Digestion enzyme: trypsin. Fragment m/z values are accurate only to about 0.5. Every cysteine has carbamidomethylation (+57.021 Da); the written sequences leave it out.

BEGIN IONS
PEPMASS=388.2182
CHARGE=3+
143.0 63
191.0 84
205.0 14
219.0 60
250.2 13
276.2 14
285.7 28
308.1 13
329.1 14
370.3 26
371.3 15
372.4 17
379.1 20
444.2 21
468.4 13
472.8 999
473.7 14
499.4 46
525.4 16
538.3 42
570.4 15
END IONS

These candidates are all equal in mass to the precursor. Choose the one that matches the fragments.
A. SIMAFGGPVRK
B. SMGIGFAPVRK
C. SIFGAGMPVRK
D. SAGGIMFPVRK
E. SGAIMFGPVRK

It's B: SMGIGFAPVRK. The b and y ion matches total 3 for A, 9 for B, 3 for C, 3 for D and 4 for E.

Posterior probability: 99%
Peak annotations: 472.8 y9++; 191.0 a2+ or y5+++; 219.0 b2+; 499.4 y4+; 538.3 y10++; 285.7 y5++; 444.2 y8++